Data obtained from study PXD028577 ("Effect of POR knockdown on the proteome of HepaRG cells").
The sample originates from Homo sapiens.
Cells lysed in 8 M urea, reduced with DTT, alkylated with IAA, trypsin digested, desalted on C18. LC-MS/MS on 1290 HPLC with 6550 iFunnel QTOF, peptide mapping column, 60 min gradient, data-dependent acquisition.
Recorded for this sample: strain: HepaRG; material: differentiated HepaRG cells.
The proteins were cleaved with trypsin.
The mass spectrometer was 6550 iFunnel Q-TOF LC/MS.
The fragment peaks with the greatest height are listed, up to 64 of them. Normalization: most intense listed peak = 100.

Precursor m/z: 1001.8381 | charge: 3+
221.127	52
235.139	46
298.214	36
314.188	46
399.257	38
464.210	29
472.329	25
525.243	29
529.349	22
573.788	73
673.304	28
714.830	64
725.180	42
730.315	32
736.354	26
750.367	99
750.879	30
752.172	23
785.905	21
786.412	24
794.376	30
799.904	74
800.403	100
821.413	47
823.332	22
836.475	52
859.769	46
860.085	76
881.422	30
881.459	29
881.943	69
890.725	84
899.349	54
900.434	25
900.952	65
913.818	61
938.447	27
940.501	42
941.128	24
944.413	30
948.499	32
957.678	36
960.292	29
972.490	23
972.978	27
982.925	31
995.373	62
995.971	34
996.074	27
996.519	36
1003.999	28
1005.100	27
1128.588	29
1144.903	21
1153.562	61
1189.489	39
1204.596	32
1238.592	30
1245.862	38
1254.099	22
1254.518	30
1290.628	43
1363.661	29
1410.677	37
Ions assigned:
472.329,y4
529.349,y5
1128.588,y10
821.413,y14++
900.434,y16++
298.214,b3
1204.596,b11
750.367,b14++
799.904,b15++
881.422,b16++
938.447,b17++
996.519,y9-H2O
800.403,b15++ iso1
Ranking:
- LAIEAGFHHIDSAHVYNNEEQVGLAIR | 90%
Chemical formula: C133H203N39O41 | Theoretical neutral mass: 3002.4999 Da | Error: -2.5 ppm | Matched intensity: 23% | Protein match: Aldo-keto reductase family 1 member C2 (AKR1C2, P52895) | Residues: 40-66 | Species: Homo sapiens | Order not shown by the fragments: L1-I3, E4-D11, S12-A13, N18-V22, L24-R27